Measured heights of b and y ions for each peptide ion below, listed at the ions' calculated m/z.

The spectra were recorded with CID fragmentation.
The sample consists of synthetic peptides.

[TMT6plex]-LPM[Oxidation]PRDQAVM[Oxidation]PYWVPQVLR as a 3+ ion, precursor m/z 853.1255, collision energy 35
[343.254,100%] <b1>
[612.383,50%] <y5>
[700.865,50%] <b10++>
[830.923,100%] <b12++>
[973.497,50%] <b14++>
[1108.061,100%] <y18++>
[1157.647,100%] <y9>

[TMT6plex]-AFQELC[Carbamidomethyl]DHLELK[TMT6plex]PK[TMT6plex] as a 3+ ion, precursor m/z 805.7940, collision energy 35
[301.207,3%] <b1>
[376.276,15%] <y1>
[415.797,4%] <y3++>
[448.276,5%] <b2>
[472.339,27%] <y4++>
[473.328,62%] <y2>
[536.860,13%] <y5++>
[576.334,9%] <b3>
[593.402,18%] <y6++>
[615.792,36%] <b8++>
[661.932,100%] <y7++>
[672.334,13%] <b9++>
[705.377,17%] <b4>
[719.445,4%] <y8++>
[736.856,19%] <b10++>
[793.398,13%] <b11++>
[799.460,2%] <y9++>
[818.461,9%] <b5>
[830.586,11%] <y3>
[856.003,11%] <y10++>
[920.524,5%] <y11++>
[943.670,15%] <y4>
[972.027,88%] <b12++>
[978.492,9%] <b6>
[1020.553,3%] <b13++>
[1058.087,10%] <y13++>
[1072.713,16%] <y5>
[1093.519,75%] <b7>
[1185.797,4%] <y6>
[1230.578,9%] <b8>
[1322.856,2%] <y7>
[1343.661,3%] <b9>
[1437.883,1%] <y8>
[1472.704,7%] <b10>
[1585.788,3%] <b11>

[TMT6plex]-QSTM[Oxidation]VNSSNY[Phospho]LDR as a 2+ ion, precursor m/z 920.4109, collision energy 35
[290.146,9%] <y2>
[358.229,82%] <b1>
[403.230,9%] <y3>
[445.261,42%] <b2>
[546.308,47%] <b3>
[574.243,5%] <y9++>
[646.260,21%] <y4>
[647.760,3%] <y10++>
[693.344,61%] <b4>
[698.284,3%] <y11++>
[760.303,27%] <y5>
[792.412,60%] <b5>
[847.335,60%] <y6>
[906.455,40%] <b6>
[934.367,64%] <y7>
[993.487,28%] <b7>
[1048.410,97%] <y8>
[1080.519,16%] <b8>
[1147.478,58%] <y9>
[1194.562,17%] <b9>
[1294.513,17%] <y10>
[1395.561,19%] <y11>
[1437.592,14%] <b10>
[1482.593,41%] <y12>
[1550.676,15%] <b11>
[1665.703,100%] <b12>

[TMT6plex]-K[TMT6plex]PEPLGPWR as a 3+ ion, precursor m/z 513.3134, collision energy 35
[175.119,8%] <y1>
[229.629,2%] <y3++>
[294.218,53%] <b1++>
[342.744,3%] <b2++>
[363.208,9%] <y6++>
[407.265,100%] <b3++>
[427.730,1%] <y7++>
[455.792,12%] <b4++>
[458.251,4%] <y3>
[476.256,7%] <y8++>
[540.845,30%] <b6++>
[587.428,17%] <b1>
[589.371,8%] <b7++>
[628.357,3%] <y5>
[682.411,32%] <b8++>
[684.481,2%] <b2>
[725.409,45%] <y6>
[813.523,2%] <b3>
[854.452,1%] <y7>
[951.505,37%] <y8>
[1023.660,1%] <b5>
[1080.682,1%] <b6>

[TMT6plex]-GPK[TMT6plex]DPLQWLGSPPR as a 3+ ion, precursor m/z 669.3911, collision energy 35
[369.224,1%] <y3>
[428.768,100%] <b4++>
[513.278,4%] <y5>
[533.837,4%] <b6++>
[597.866,10%] <b7++>
[626.362,3%] <y6>
[633.336,1%] <y11++>
[690.906,3%] <b8++>
[747.448,5%] <b9++>
[775.958,2%] <b10++>
[812.441,4%] <y7>
[819.474,5%] <b11++>
[856.529,2%] <b4>
[860.491,2%] <y13++>
[916.527,1%] <b13++>
[940.500,5%] <y8>
[1150.637,28%] <y10>

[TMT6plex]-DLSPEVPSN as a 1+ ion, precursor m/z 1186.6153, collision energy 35
[345.197,2%] <b1>
[458.281,4%] <b2>
[545.257,19%] <y5>
[642.309,3%] <y6>
[771.409,41%] <b5>
[842.425,15%] <y8>
[870.477,100%] <b6>
[967.530,2%] <b7>
[1054.562,6%] <b8>

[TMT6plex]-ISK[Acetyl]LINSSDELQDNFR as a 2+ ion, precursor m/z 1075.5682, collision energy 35
[343.254,13%] <b1>
[430.286,11%] <b2>
[436.230,52%] <y3>
[551.257,9%] <y4>
[600.392,52%] <b3>
[662.792,5%] <y11++>
[679.316,12%] <y5>
[713.476,71%] <b4>
[775.876,2%] <y13++>
[792.400,33%] <y6>
[826.560,62%] <b5>
[904.445,8%] <y15++>
[921.442,100%] <y7>
[940.603,37%] <b6>
[988.512,1%] <b15++>
[1027.635,12%] <b7>
[1036.469,12%] <y8>
[1114.667,4%] <b8>
[1123.501,20%] <y9>
[1210.533,35%] <y10>
[1229.694,87%] <b9>
[1324.576,62%] <y11>
[1358.736,29%] <b10>
[1437.661,53%] <y12>
[1471.821,17%] <b11>
[1550.745,28%] <y13>
[1599.879,12%] <b12>
[1714.906,48%] <b13>
[1720.850,10%] <y14>
[1807.882,40%] <y15>
[1828.949,3%] <b14>
[1976.017,7%] <b15>

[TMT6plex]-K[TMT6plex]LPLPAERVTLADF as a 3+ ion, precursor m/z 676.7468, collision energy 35
[281.113,11%] <y2>
[294.218,39%] <b1++>
[350.760,67%] <b2++>
[399.286,22%] <b3++>
[455.828,100%] <b4++>
[539.873,11%] <b6++>
[559.796,17%] <y10++>
[587.428,22%] <b1>
[604.394,28%] <b7++>
[616.338,17%] <y11++>
[665.350,6%] <y6>
[700.512,17%] <b2>
[782.503,17%] <b10++>
[821.452,17%] <y7>
[839.045,22%] <b11++>
[874.564,50%] <b12++>
[910.649,22%] <b4>
[932.077,61%] <b13++>
[1118.584,72%] <y10>
[1328.721,28%] <y12>

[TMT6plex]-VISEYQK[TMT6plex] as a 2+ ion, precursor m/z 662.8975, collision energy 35
[329.239,60%] <b1>
[376.276,41%] <y1>
[398.724,3%] <y4++>
[442.323,44%] <b2>
[498.782,2%] <y6++>
[504.334,22%] <y2>
[529.355,25%] <b3>
[658.397,4%] <b4>
[667.398,13%] <y3>
[796.440,21%] <y4>
[821.461,19%] <b5>
[883.472,79%] <y5>
[949.519,25%] <b6>
[996.556,100%] <y6>

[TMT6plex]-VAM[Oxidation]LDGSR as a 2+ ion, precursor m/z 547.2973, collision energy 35
[175.119,10%] <y1>
[319.172,100%] <y3>
[329.239,10%] <b1>
[400.276,10%] <b2>
[434.199,20%] <y4>
[660.395,10%] <b4>
[775.422,80%] <b5>
[919.476,10%] <b7>